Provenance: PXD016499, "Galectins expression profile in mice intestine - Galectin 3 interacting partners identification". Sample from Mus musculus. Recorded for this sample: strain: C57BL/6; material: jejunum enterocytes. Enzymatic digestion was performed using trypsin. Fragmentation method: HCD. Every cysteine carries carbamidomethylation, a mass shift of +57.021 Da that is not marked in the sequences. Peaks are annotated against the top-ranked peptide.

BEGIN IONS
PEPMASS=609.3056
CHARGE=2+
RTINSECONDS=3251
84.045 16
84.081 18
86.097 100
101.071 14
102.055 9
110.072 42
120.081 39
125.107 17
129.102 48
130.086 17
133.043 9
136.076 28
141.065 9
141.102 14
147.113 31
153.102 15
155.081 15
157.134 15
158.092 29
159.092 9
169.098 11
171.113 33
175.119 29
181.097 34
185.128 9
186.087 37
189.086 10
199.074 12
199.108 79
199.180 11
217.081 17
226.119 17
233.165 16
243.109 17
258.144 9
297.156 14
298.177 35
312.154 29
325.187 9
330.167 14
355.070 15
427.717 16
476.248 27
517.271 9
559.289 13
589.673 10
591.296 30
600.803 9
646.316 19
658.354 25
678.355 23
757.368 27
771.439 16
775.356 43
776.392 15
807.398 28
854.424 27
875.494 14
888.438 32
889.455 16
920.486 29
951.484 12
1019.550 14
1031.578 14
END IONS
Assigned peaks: 175.119: y_1, 517.271: y_4, 646.316: y_5, 775.356: y_6, 888.438: y_7, 217.081: b_2, 330.167: b_3, 158.092: y_1-NH3, 312.154: b_3-H2O, 189.086: a_2, 84.045: Imm-E-H2O, 86.097: Imm-L/I, 102.055: Imm-E
Call: DTLLEENEVR
Match confidence: secure, 99%
Formula: C50H84N14O21; Calculated mass: 1216.5935 Da; Error: +2.5 ppm; Intensity explained: 25%; Bonds covered: 6 of 9; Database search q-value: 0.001; Protein: Alpha-parvin (Parva, Q9EPC1); Precursor neutral mass: 1216.597 Da; Cleavage: one end was not made by the enzyme; Residues the ladder does not order: D1-T2, N7-V9